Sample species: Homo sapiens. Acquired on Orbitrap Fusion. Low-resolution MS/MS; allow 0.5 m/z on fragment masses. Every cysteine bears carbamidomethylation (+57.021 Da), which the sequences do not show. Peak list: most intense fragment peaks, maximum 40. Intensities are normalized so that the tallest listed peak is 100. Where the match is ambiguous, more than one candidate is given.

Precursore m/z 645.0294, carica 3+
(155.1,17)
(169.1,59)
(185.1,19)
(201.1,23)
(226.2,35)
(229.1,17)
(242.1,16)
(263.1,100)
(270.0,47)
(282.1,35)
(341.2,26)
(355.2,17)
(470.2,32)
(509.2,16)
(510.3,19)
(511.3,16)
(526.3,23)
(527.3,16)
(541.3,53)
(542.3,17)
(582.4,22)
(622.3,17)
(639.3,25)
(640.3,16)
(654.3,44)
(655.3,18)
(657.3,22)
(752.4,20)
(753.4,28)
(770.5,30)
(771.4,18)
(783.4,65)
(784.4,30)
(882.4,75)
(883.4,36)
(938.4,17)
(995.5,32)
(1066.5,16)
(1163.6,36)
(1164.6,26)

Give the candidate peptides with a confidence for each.
QLSQSLLPAIVELAEDAK[Label:13C(6)15N(2)]
Assignment confidence: high

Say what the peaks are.
y8 882.4; y7 783.4; y5 541.3; y6 654.3; y11 1163.6; y8 M+1 883.4; y2 226.2; y9 995.5; y4 470.2; y7 M+1 784.4; b7 770.5; b7-17 753.4; y3 341.2; y11 M+1 1164.6; b10^2 or b5-18 526.3; b6 657.3; y11^2 582.4; b7-18 752.4; y6 M+1 655.3; b7 M+1 771.4; b4^2 229.1; y5 M+1 542.3; y1 155.1; b9 938.4; y10 1066.5; b2 242.1

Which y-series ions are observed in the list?
y1, y2, y3, y4, y5, y6, y7, y8, y9, y10 and y11.

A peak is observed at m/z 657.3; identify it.
Peak m/z 657.3 -> b6: the first 6 residues (QLSQSL), charge 1+.

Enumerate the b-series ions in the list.
b2, b4, b6, b7 and b9.